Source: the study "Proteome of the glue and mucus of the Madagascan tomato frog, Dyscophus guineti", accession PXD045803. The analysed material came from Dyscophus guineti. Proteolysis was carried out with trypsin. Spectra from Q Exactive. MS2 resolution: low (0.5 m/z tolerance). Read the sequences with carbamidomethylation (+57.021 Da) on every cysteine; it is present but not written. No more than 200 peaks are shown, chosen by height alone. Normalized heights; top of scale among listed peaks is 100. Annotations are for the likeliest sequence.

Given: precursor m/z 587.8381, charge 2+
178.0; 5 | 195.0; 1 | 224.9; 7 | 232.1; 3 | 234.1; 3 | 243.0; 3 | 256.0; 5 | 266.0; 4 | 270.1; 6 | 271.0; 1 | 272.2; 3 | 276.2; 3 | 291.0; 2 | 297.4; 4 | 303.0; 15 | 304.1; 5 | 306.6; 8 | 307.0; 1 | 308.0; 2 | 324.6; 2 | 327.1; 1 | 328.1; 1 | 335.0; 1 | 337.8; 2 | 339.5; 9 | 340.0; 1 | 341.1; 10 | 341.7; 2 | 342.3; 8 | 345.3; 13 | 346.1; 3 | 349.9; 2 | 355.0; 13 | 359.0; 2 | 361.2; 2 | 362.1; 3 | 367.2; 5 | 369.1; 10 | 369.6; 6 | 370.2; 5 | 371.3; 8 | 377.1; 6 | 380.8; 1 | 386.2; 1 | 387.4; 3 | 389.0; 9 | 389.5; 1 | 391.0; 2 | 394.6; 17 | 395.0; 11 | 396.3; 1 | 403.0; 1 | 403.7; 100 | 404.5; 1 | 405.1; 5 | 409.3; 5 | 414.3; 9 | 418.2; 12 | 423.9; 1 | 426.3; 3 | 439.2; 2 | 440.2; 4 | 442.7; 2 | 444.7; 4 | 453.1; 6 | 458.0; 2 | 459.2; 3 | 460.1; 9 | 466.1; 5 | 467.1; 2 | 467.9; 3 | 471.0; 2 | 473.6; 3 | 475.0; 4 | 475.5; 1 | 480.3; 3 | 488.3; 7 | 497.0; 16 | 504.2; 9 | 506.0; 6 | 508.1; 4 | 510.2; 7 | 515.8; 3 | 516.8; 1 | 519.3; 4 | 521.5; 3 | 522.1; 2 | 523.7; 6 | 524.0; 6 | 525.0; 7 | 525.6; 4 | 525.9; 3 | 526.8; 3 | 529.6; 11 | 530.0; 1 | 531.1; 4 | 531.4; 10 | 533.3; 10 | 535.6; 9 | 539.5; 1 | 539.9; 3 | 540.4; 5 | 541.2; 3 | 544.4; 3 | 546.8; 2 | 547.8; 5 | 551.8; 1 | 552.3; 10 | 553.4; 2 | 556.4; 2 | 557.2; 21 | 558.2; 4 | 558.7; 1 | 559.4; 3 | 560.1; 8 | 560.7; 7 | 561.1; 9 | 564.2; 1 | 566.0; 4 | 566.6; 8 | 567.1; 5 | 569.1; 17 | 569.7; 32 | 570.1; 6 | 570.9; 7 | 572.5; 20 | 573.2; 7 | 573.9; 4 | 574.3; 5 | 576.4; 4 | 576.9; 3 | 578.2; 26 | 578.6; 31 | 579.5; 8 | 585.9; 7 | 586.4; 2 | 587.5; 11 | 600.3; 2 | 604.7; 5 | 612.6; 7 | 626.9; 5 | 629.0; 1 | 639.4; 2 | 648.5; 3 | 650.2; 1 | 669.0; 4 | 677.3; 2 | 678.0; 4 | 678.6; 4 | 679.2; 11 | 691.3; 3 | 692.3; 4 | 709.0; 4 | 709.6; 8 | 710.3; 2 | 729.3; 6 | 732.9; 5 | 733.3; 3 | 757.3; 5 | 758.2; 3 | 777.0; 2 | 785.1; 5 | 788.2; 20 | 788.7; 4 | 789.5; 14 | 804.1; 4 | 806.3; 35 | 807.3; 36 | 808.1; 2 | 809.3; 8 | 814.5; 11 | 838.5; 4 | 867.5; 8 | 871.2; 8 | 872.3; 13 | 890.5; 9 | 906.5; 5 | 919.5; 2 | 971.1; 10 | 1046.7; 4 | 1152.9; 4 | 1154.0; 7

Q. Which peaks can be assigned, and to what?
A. 303.0 [y2 +RK], 418.2 [y3 +D], 355.0 [y6++ +PGH], 806.3 [y7 +P], 403.7 [y7++], 531.4 [y10++ +GVV], 270.1 [b3 +LGV], 369.1 [b4 +V], 757.3 [b8], 872.3 [b9 +D], 341.1 [a4], 578.6 [precursor-H2O++], 758.2 [b8 isotope]

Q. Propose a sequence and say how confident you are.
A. {"LGVVPPGHDRK": "secure"}

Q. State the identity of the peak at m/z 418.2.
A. m/z 418.2 represents y3, namely the last 3 residues (DRK), charge 1+.

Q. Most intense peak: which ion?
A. The ion observed at m/z 403.7 is y7++. It represents the last 7 residues (PPGHDRK), charge 2+.

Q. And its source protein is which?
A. PRIT domain-containing protein (A0AAU7BBB6), residues 3204 to 3214.

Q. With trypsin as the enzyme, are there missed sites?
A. The number of missed sites is 1: after R10.